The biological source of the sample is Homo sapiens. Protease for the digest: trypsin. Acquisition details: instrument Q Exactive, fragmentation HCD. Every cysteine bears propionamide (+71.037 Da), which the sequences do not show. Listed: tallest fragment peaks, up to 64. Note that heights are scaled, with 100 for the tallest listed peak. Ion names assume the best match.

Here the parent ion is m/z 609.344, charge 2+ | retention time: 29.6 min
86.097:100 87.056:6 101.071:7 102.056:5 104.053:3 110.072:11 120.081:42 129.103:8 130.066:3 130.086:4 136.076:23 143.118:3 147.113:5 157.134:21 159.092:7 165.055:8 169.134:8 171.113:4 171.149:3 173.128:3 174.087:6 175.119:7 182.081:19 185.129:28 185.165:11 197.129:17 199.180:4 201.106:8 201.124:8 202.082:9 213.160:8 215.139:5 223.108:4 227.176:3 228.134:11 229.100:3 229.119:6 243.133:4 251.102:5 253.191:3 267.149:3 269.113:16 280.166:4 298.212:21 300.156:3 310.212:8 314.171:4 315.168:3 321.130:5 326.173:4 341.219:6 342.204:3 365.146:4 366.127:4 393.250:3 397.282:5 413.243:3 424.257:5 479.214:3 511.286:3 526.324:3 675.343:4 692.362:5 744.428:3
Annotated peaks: 182.081 y(1)+, 269.113 y(2)+, 692.362 y(6)+, 185.129 b(2)+, 298.212 b(3)+, 397.282 b(4)+, 526.324 b(5)+, 251.102 y(2)-H2O+, 365.146 y(3)-H2O+, 366.127 y(3)-NH3+, 479.214 y(4)-NH3+, 157.134 a(2)+, 169.134 PV-CO internal, 174.087 NS-CO internal, 185.165 LV-CO internal, 197.129 PV internal, 199.180 LL-CO internal, 201.124 VE-CO internal, 202.082 NS internal, 213.160 LV internal, 227.176 LL internal, 228.134 IN internal, 229.119 VE internal, 310.212 PVI internal, 315.168 INS internal, 326.173 VEP internal, 342.204 LVE internal, 424.257 PVIN internal, 511.286 PVINS internal, 86.097 immonium L/I, 87.056 immonium N, 102.056 immonium E, 136.076 immonium Y
Proposed sequence: ALLVEPVINSY, 0.99
Modifications: none
Calculated monoisotopic mass: 1216.6703 Da
Cleavages seen: 6 of 10
Source protein: Protein-glutamine gamma-glutamyltransferase 2 (TGM2, P21980)
Protein positions: 565-575
Precursor neutral mass: 1216.673 Da
Residues the ladder does not order: A1-L2, P6-N9